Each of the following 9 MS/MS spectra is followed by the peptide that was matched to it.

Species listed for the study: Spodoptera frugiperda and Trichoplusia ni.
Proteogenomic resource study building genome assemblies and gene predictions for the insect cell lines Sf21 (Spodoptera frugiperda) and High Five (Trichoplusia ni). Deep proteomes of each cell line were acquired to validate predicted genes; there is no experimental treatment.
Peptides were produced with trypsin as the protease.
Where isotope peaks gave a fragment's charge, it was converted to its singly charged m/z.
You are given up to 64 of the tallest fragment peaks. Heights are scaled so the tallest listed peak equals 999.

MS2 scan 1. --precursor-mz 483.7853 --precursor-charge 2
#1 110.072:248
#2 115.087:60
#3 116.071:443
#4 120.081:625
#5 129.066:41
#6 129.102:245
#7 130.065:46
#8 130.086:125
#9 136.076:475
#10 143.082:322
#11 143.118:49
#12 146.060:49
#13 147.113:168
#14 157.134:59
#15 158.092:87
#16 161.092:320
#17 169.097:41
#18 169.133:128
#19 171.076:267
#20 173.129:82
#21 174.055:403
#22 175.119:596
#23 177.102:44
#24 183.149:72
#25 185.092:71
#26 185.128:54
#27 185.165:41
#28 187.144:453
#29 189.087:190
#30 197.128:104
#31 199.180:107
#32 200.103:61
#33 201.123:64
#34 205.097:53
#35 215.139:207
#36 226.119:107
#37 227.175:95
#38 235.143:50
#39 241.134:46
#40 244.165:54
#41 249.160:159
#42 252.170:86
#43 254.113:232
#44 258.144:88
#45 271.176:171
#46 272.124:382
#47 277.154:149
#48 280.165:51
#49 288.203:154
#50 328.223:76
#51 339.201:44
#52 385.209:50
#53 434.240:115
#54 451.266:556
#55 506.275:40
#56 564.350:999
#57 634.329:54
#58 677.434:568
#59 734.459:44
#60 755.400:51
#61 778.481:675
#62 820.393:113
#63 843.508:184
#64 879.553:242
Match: STTLLYIR
Estimated confidence: 0.99
Could also be: n/a
Fragment matches: y1+ (175.119) | y2+ (288.203) | y3+ (451.266) | y4+ (564.350) | y5+ (677.434) | y6+ (778.481) | b2+ (189.087) | y1-NH3+ (158.092) | y2-NH3+ (271.176) | y3-NH3+ (434.240) | b2-H2O+ (171.076) | b3-H2O+ (272.124) | b4-H2O+ (385.209) | a2+ (161.092) | int TL-CO (187.144) | int TL-H2O (197.128) | int LL-CO (199.180) | int TL (215.139) | int LL (227.175) | int LY-CO (249.160) | int LY (277.154) | int TLL (328.223) | immonium Y (136.076)

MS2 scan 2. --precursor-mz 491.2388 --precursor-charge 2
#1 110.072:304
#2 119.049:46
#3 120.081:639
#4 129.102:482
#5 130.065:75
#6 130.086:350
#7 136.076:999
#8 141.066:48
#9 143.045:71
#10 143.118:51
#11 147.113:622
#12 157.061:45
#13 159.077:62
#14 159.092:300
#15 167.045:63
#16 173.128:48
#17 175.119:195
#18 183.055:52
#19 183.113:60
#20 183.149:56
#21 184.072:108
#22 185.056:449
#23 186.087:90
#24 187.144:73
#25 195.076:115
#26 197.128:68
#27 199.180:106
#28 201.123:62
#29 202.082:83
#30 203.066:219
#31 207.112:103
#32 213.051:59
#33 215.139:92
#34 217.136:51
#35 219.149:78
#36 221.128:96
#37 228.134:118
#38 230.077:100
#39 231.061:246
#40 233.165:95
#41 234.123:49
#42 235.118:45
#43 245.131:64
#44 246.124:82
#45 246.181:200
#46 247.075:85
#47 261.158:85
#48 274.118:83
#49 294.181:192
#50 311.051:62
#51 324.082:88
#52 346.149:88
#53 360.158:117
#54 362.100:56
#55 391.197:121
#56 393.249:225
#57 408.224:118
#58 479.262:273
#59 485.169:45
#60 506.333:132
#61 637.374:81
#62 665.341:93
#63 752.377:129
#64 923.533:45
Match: NDDMLFVK
Estimated confidence: 0.99
Could also be: n/a
Fragment matches: y1+ (147.113) | y2+ (246.181) | y3+ (393.249) | y4+ (506.333) | y5+ (637.374) | b2+ (230.077) | y1-H2O+ (129.102) | y1-NH3+ (130.086) | b2-NH3+ (213.051) | a2+ (202.082) | int DML (360.158) | int DDM (362.100) | immonium F (120.081)

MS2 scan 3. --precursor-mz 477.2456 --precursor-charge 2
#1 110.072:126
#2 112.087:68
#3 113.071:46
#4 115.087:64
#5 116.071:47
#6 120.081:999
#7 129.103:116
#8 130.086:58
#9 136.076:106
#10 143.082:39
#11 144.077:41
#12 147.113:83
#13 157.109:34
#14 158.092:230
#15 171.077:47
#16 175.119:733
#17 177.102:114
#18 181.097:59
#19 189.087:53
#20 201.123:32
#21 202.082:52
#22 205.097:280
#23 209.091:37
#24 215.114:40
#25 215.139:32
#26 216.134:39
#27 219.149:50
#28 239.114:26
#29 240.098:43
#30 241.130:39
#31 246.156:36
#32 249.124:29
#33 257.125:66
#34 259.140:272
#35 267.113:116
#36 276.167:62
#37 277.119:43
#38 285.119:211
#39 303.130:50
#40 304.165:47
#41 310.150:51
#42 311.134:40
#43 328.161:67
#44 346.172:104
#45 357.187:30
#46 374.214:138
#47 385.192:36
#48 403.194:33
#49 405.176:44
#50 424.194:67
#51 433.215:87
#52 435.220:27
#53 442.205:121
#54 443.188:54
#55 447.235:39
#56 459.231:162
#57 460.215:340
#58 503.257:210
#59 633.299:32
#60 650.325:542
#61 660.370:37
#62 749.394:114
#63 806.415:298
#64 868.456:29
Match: FGVFEQAR
Estimated confidence: 0.99
Could also be: n/a
Fragment matches: y1+ (175.119) | y2+ (246.156) | y3+ (374.214) | y4+ (503.257) | y5+ (650.325) | y6+ (749.394) | y7+ (806.415) | b2+ (205.097) | b3+ (304.165) | y1-H2O+ (157.109) | y1-NH3+ (158.092) | y3-NH3+ (357.187) | y5-NH3+ (633.299) | a2+ (177.102) | a3+ (276.167) | int FE-CO (249.124) | int FE (277.119) | int FEQ (405.176) | immonium R-NH3 (112.087) | immonium F (120.081)

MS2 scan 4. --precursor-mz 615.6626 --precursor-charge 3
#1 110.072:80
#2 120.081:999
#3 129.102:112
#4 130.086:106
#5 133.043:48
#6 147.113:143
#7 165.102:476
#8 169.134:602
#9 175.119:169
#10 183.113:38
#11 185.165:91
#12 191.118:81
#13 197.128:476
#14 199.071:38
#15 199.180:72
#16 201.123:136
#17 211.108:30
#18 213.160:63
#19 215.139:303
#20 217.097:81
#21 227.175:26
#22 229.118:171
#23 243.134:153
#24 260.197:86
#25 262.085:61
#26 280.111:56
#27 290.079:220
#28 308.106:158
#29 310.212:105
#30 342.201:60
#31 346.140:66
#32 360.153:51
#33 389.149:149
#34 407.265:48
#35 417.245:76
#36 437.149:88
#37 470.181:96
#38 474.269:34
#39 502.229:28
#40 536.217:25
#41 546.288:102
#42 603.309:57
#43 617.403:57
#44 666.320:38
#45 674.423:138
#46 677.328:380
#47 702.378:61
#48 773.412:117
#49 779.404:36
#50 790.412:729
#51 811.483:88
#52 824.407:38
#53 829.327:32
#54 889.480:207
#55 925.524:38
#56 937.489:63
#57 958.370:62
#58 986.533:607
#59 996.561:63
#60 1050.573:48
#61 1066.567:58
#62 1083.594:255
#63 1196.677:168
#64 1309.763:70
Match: FC[+57.0215]EVIISANHGPLFLK
Estimated confidence: 0.99
Could also be: n/a
Fragment matches: y1+ (147.113) | y2+ (260.197) | y3+ (407.265) | y5+ (617.403) | y6+ (674.423) | y7+ (811.483) | y8+ (925.524) | y9+ (996.561) | y10+ (1083.594) | y11+ (1196.677) | y12+ (1309.763) | b2+ (308.106) | b3+ (437.149) | b4+ (536.217) | y1-H2O+ (129.102) | y1-NH3+ (130.086) | y10-NH3+ (1066.567) | a2+ (280.111) | int EVI (342.201) | int C[+57.0215]EV (389.149) | int C[+57.0215]EVI (502.229) | immonium H (110.072) | immonium F (120.081) | immonium C(cam) (133.043)

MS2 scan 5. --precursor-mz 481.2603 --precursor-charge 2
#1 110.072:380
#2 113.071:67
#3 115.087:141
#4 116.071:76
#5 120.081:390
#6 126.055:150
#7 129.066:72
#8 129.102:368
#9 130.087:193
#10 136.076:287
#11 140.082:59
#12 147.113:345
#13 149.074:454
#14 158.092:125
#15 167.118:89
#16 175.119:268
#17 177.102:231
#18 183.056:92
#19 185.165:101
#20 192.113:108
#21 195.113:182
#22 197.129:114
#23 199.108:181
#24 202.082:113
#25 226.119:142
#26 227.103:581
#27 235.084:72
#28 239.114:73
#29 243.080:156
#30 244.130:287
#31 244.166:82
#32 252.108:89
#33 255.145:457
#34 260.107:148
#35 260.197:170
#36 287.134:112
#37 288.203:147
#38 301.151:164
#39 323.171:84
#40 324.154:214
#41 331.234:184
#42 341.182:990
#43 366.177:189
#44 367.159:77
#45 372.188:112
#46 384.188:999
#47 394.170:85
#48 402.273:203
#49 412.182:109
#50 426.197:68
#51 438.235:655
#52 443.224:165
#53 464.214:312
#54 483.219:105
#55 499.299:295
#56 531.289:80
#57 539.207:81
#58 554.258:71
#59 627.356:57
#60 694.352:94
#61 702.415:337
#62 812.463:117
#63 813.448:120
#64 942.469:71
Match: MQSNVAALK
Estimated confidence: 0.99
Could also be: n/a
Fragment matches: y1+ (147.113) | y2+ (260.197) | y3+ (331.234) | y4+ (402.273) | y7+ (702.415) | b2+ (260.107) | y1-H2O+ (129.102) | y1-NH3+ (130.087) | y8-H2O+ (812.463) | y8-NH3+ (813.448) | b2-NH3+ (243.080)

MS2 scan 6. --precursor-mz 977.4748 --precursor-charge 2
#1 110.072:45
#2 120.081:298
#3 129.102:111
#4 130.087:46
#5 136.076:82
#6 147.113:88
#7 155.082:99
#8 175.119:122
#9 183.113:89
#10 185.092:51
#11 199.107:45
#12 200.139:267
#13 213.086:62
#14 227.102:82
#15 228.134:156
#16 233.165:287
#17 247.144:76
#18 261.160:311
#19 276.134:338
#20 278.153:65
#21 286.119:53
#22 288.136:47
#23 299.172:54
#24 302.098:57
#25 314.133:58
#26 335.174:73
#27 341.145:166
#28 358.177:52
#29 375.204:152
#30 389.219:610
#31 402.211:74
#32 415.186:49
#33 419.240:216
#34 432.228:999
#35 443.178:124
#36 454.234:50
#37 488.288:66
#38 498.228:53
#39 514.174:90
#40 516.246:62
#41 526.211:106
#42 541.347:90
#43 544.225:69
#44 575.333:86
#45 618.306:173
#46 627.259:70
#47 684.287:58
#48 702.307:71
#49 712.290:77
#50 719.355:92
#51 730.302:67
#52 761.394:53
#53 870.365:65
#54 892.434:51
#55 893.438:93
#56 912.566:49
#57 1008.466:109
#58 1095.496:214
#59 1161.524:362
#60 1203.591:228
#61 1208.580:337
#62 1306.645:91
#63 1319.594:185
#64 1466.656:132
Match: IFQVFGTPSEETWPGMK
Estimated confidence: 0.99
Could also be: n/a
Fragment matches: y1+ (147.113) | y2+ (278.153) | y3+ (335.174) | y4+ (432.228) | y5+ (618.306) | y6+ (719.355) | y10+ (1161.524) | y12+ (1319.594) | y13+ (1466.656) | b2+ (261.160) | b3+ (389.219) | b4+ (488.288) | y1-H2O+ (129.102) | y1-NH3+ (130.087) | a2+ (233.165) | int PG (155.082) | int PS (185.092) | int TP (199.107) | int QV-CO (200.139) | int QV (228.134) | int VF (247.144) | int FQ (276.134) | int TW (288.136) | int PSE (314.133) | int FQV (375.204) | int PSEE (443.178) | int PSEET (544.225) | int PSEETW (730.302) | immonium F (120.081)

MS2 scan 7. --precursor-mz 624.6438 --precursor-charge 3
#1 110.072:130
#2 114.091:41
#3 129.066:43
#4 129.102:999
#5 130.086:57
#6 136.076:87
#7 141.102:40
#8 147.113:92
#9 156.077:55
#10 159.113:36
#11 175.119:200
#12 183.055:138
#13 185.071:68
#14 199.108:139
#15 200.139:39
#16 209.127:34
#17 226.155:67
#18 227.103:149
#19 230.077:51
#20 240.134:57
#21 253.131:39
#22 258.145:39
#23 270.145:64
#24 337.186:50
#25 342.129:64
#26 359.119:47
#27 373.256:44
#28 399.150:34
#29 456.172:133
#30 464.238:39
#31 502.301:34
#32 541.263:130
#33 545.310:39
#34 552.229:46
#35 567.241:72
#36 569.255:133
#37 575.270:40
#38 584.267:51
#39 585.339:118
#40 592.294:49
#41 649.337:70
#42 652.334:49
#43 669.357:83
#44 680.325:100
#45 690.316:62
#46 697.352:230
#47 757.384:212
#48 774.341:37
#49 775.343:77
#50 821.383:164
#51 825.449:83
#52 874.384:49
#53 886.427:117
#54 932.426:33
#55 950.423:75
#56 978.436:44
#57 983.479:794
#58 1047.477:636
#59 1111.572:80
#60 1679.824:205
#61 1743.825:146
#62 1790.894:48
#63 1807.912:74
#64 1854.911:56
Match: KPEDNLKPEGDM[+15.9949]EVVR
Estimated confidence: 0.99
Could also be: n/a
Fragment matches: y1+ (175.119) | y3+ (373.256) | y4+ (502.301) | y5+ (649.337) | y7+ (821.383) | y8+ (950.423) | y9+ (1047.477) | y15+ (1743.825) | b2+ (226.155) | b5+ (584.267) | b6+ (697.352) | b7+ (825.449) | y5-CH4SO+ (585.339) | y7-CH4SO+ (757.384) | y8-CH4SO+ (886.427) | y9-CH4SO+ (983.479) | y10-CH4SO+ (1111.572) | y15-CH4SO+ (1679.824) | b2-NH3+ (209.127) | b3-H2O+ (337.186) | b4-NH3++ (227.103) | b5-NH3+ (567.241) | b6-NH3+ (680.325) | a6+ (669.357) | int PED (342.129) | int EDN (359.119) | int PEGD (399.150) | int PEDN (456.172) | int PEDNL (569.255)

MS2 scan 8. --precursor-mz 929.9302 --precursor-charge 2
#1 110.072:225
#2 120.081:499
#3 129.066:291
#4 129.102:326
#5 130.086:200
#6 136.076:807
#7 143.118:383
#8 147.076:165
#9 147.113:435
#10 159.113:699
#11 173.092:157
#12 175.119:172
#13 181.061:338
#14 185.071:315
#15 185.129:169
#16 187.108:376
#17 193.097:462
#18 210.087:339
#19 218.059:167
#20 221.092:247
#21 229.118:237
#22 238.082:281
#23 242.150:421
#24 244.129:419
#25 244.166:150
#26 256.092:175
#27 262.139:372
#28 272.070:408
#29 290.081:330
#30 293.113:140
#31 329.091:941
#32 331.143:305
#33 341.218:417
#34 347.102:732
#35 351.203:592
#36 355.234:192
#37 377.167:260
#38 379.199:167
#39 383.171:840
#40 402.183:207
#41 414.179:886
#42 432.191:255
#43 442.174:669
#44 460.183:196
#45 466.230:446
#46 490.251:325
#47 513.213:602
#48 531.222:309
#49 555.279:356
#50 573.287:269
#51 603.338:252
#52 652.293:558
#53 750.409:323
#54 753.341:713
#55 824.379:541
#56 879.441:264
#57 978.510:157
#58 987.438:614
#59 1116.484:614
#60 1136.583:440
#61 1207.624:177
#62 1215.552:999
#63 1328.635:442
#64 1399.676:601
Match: EC[+57.0215]GIAIVEYATGEDGFK
Estimated confidence: 0.99
Could also be: n/a
Fragment matches: y1+ (147.113) | y3+ (351.203) | y4+ (466.230) | y6+ (652.293) | y7+ (753.341) | y8+ (824.379) | y9+ (987.438) | y10+ (1116.484) | y11+ (1215.552) | y12+ (1328.635) | y13+ (1399.676) | b2+ (290.081) | b3+ (347.102) | b4+ (460.183) | b5+ (531.222) | y1-H2O+ (129.102) | y1-NH3+ (130.086) | b2-H2O+ (272.070) | b3-H2O+ (329.091) | b4-H2O+ (442.174) | b5-H2O+ (513.213) | a4+ (432.191) | int AT (173.092) | int IA (185.129) | int C[+57.0215]G (218.059) | int VE (229.118) | int GIA (242.150) | int EY (293.113) | int C[+57.0215]GI (331.143) | int GIAI (355.234) | int C[+57.0215]GIA (402.183) | immonium F (120.081) | immonium Y (136.076)

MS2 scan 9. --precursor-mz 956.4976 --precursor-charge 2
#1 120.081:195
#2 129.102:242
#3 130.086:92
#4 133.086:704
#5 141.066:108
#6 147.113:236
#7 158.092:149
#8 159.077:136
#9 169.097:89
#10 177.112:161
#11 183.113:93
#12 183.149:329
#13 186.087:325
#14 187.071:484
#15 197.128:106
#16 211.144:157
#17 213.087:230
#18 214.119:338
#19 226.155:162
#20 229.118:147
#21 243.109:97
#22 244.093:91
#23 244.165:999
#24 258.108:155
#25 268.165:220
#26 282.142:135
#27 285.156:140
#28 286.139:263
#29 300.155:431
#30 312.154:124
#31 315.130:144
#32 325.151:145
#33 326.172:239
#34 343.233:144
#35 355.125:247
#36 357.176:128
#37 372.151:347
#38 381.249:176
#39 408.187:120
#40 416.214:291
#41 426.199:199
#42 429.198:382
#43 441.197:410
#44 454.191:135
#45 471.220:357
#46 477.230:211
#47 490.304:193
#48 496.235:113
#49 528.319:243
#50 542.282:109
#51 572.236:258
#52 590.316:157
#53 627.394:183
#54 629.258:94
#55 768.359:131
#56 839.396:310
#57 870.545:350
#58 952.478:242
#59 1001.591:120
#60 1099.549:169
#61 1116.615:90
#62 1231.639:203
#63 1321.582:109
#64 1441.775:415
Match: GEVNAPIDDMPVAIFVPK
Estimated confidence: 0.98
Could also be: n/a
Fragment matches: y1+ (147.113) | y2+ (244.165) | y3+ (343.233) | y4+ (490.304) | y8+ (870.545) | y9+ (1001.591) | y10+ (1116.615) | y11+ (1231.639) | y13+ (1441.775) | b2+ (187.071) | b3+ (286.139) | b5+ (471.220) | y1-H2O+ (129.102) | y1-NH3+ (130.086) | y2-H2O+ (226.155) | b5-NH3+ (454.191) | a2+ (159.077) | int PVA (268.165) | int VNA (285.156) | int PID (326.172) | int PVAI (381.249) | int PIDD (441.197) | int PVAIF (528.319) | int PIDDM (572.236) | immonium F (120.081)